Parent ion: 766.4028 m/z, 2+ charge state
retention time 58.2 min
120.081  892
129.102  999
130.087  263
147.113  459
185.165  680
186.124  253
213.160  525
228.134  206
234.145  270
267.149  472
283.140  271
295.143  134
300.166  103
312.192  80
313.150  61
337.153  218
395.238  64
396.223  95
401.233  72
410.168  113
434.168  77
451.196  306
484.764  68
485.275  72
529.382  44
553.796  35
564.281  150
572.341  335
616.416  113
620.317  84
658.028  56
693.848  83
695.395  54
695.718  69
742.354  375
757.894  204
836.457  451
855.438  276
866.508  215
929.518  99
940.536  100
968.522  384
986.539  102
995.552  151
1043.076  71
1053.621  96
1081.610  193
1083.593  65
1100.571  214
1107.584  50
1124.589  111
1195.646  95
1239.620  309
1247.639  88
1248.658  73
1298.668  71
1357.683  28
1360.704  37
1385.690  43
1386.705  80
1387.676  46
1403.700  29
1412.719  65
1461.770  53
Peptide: RIMPEDIIINCSK
Match confidence: secure
Calculated monoisotopic mass: 1530.7898 Da
Bonds covered: 8 of 12
Protein match: DNA topoisomerase 1 (Top1, Q04750)
Neutral mass: 1530.791 Da
Fragment ions:
120.081  892 (n/a)
129.102  999 (y1-H2O)
130.087  263 (y1-NH3)
147.113  459 (y1)
185.165  680 (n/a)
186.124  253 (n/a)
213.160  525 (n/a)
228.134  206 (n/a)
234.145  270 (y2)
267.149  472 (n/a)
283.140  271 (n/a)
295.143  134 (n/a)
300.166  103 (n/a)
312.192  80 (n/a)
313.150  61 (n/a)
337.153  218 (y3)
395.238  64 (n/a)
396.223  95 (n/a)
401.233  72 (b3)
410.168  113 (n/a)
434.168  77 (y4-NH3)
451.196  306 (y4)
484.764  68 (b8^2+)
485.275  72 (n/a)
529.382  44 (n/a)
553.796  35 (n/a)
564.281  150 (y5)
572.341  335 (n/a)
616.416  113 (n/a)
620.317  84 (n/a)
658.028  56 (n/a)
693.848  83 (n/a)
695.395  54 (n/a)
695.718  69 (n/a)
742.354  375 (b6)
757.894  204 (p-NH3^2+)
836.457  451 (n/a)
855.438  276 (b7)
866.508  215 (n/a)
929.518  99 (n/a)
940.536  100 (n/a)
968.522  384 (b8)
986.539  102 (n/a)
995.552  151 (n/a)
1043.076  71 (n/a)
1053.621  96 (n/a)
1081.610  193 (b9)
1083.593  65 (n/a)
1100.571  214 (n/a)
1107.584  50 (n/a)
1124.589  111 (n/a)
1195.646  95 (b10)
1239.620  309 (n/a)
1247.639  88 (n/a)
1248.658  73 (n/a)
1298.668  71 (b11)
1357.683  28 (y12-H2O)
1360.704  37 (n/a)
1385.690  43 (b12)
1386.705  80 (n/a)
1387.676  46 (n/a)
1403.700  29 (n/a)
1412.719  65 (n/a)
1461.770  53 (n/a)
Probably co-isolated: FFDEESYSLLRK, 2+, precursor 767.38. Ions: b2 295.143, b3 410.168, y4 529.382, y5 616.416, y7 866.508, y8 995.552, y9 1124.589, y10 1239.620

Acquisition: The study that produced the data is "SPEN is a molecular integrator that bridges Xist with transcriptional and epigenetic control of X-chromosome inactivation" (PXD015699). The sample was prepared from Mus musculus. Experimental condition: material: nuclear extract; extract: GFP-trap immunoprecipitate. Digestion enzyme: trypsin. Measured on Q Exactive HF-X (HCD).